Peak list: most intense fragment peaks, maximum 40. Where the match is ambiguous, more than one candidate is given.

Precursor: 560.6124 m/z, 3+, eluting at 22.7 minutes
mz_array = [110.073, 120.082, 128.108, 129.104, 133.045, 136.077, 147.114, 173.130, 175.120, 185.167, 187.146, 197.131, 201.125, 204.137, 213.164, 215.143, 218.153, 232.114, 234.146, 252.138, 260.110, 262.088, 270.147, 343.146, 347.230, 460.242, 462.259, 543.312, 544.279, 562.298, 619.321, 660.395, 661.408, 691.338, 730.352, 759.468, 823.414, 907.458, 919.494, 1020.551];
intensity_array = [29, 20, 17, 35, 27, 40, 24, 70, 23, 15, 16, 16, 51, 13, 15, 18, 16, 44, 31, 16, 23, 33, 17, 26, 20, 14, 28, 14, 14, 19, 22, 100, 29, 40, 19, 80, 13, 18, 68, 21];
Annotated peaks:
| m/z | ion |
|---|---|
| 147.114 | y1 +K |
| 218.153 | y2 +A |
| 619.321 | y5 +TYH |
| 562.298 | b4 |
| 691.338 | b5 +E |
| 129.104 | y1-H2O |
| 201.125 | y2-NH3 |
| 730.352 | y6-NH3 |
| 544.279 | b4-H2O |
| 110.073 | imm H |
| 136.077 | imm Y |
Rank 1: (+27.99)-LYKEELEQTYHAK
ID confidence: 35%

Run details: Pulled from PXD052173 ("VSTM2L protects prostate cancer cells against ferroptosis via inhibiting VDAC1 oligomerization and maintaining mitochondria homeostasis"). organism=Homo sapiens. Recorded for this sample: strain: LNCaP; material: cells; health: prostate cancer; genotype: overexpression of Flag-VDAC1; treatment: anti-Flag pull-down of VDAC1; extract: anti-Flag immunoprecipitate, gel bands. Proteins were subjected to digestion with trypsin. Spectra from Q Exactive HF, fragmentation method HCD.